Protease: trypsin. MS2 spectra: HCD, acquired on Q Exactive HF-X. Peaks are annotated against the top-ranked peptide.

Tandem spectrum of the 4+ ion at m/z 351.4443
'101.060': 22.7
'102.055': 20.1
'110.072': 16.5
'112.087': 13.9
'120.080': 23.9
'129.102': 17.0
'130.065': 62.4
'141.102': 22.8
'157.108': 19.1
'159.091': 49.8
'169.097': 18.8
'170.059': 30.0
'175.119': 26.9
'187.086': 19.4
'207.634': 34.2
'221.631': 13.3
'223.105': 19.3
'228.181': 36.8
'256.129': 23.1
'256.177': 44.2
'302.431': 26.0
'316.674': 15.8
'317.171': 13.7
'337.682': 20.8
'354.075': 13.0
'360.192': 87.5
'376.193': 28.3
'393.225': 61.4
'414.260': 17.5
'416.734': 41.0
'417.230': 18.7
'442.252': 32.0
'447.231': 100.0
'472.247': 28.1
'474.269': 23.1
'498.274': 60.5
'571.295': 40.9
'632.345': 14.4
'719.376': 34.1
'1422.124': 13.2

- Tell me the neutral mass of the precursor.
  The neutral mass is 1401.748 Da, from (m/z − 1.00728) × 4.

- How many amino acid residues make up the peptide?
  Residue count: 11.

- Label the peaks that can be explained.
  102.06 → immonium E
112.09 → immonium R-NH3
120.08 → b2-NH3^2
157.11 → y1-H2O
159.09 → immonium W
175.12 → y1
221.63 → b3^2
228.18 → a2
256.18 → b2
316.67 → y5^2
360.19 → y6^2
376.19 → y3
414.26 → a3
416.73 → y7^2
442.25 → b3
447.23 → y4
472.25 → y8-H2O^2
571.30 → b4
632.35 → y5
719.38 → y6

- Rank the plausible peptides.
  RVWELSK[+57.0215]ANSR
Conf.: probable, 90%
Next best: n/a